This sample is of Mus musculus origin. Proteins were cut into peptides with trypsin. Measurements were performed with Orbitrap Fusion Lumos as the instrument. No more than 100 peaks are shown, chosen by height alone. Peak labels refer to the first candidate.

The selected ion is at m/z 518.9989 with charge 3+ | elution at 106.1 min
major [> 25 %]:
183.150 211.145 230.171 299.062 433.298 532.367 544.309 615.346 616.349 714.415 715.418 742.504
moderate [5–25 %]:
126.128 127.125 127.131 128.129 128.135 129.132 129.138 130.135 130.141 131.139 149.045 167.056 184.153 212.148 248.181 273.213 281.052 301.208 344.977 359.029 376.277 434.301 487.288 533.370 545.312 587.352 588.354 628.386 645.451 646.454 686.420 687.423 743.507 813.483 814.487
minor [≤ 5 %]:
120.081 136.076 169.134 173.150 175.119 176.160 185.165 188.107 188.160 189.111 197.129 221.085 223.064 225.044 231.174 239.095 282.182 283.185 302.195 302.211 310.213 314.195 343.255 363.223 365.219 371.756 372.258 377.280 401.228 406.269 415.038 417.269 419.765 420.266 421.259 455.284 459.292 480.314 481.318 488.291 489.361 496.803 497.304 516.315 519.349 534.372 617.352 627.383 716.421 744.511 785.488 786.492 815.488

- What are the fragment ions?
  y1 +K(tmt): 376.277
y2 +G: 433.298
y3 +V: 532.367
y4 +L: 645.451
y5 +P: 742.504
y5++: 371.756
b1 +(tmt)-A: 301.208
b2 +W: 487.288
b3 +G: 544.309
b4 +A: 615.346
b5 +V: 714.415
b6 +V: 813.483
a1: 273.213
a2: 459.292
a3: 516.315
a4: 587.352
a5: 686.420
a6: 785.488
int(VP-CO): 169.134
int(PL-CO): 183.150
int(VP): 197.129
int(PL): 211.145
int(VPL): 310.213
intact tag: 230.171
reporter: 126.128
reporter: 127.125
reporter: 127.131
reporter: 128.129
reporter: 128.135
reporter: 129.132
reporter: 129.138
reporter: 130.135
reporter: 130.141
reporter: 131.139
int(PL-CO) isotope: 184.153
int(PL) isotope: 212.148
intact tag isotope: 231.174
b1 isotope: 302.211
y5++ isotope: 372.258
y1 isotope: 377.280
y2 isotope: 434.301
b2 isotope: 488.291
y3 isotope: 533.370
y3 2nd isotope: 534.372
b3 isotope: 545.312
a4 isotope: 588.354
b4 isotope: 616.349
b4 2nd isotope: 617.352
y4 isotope: 646.454
a5 isotope: 687.423
b5 isotope: 715.418
b5 2nd isotope: 716.421
y5 isotope: 743.507
y5 2nd isotope: 744.511
a6 isotope: 786.492
b6 isotope: 814.487
b6 2nd isotope: 815.488

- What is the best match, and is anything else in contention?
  {"(tmt)-AWGAVVPLVGK(tmt)": "99%"}